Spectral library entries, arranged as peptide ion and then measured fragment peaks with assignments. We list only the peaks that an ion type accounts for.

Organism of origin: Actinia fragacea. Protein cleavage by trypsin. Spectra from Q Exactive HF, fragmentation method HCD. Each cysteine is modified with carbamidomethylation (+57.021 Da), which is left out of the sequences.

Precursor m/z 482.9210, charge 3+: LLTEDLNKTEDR
102.055 12 E immonium
175.119 41 y1
199.181 100 a2
203.103 53 int TE-CO
215.140 11 int LT
227.176 23 b2
231.098 32 int TE
290.146 26 y2
346.125 39 int TED
419.189 14 y3
495.746 32 y8++
520.236 47 y4
551.262 11 y9-H2O++
560.267 20 y9++
602.280 16 y10-NH3++
610.791 85 y10++
648.332 29 y5
667.333 22 y11++
762.374 42 y6
875.457 17 y7
990.484 37 y8
How sure: 99%

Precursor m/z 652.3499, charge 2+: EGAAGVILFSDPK
102.056 6 a1
120.081 9 F immonium
129.103 14 y1-H2O
147.113 8 y1
169.061 7 b2-H2O
187.072 23 b2
200.103 4 int GAA
226.155 10 y2-H2O
227.175 5 int IL
228.135 5 int AGV
240.098 12 b3-H2O
244.166 100 y2
258.109 24 b3
270.182 7 int GVI
311.135 18 b4-H2O
350.135 5 int FSD
359.193 6 y3
368.157 45 b5-H2O
386.167 5 b5
446.225 11 y4
463.219 6 int LFSD
467.225 15 b6-H2O
580.310 6 b7-H2O
593.293 28 y5
706.377 27 y6
819.461 54 y7
918.530 11 y8
975.551 34 y9
1046.588 17 y10
How sure: 99%

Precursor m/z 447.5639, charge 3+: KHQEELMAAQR
101.071 8 Q immonium
102.056 13 E immonium
104.053 29 M immonium
110.072 15 H immonium
175.119 23 y1
266.161 8 b2
286.152 9 y2-NH3
303.178 10 y2
326.656 10 b5++
374.215 34 y3
383.199 10 b6++
445.252 100 y4
576.293 58 y5
634.294 6 b5-H2O
635.276 6 b5-NH3
652.305 19 b5
689.376 11 y6
748.366 6 b6-NH3
765.391 16 b6
How sure: 99%

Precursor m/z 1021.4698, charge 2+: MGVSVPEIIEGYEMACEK
104.053 9 M immonium
129.103 6 y1-H2O
187.108 7 int VS
189.070 26 b2
199.108 6 int PE-CO
226.119 9 int GVS-H2O
227.103 26 int PE
244.130 9 int GVS
260.143 8 a3
288.138 26 b3
340.187 28 int PEI
357.159 99 b4-H2O
375.170 27 b4
436.187 11 y3
453.271 9 int PEII
456.228 20 b5-H2O
507.224 11 y4
582.314 7 int PEIIE
638.263 14 y5
767.306 12 y6
784.854 9 y13++
930.370 7 y7
987.389 27 y8
1116.432 23 y9
1229.516 21 y10
1342.604 12 y11
1568.696 100 y13
How sure: 99%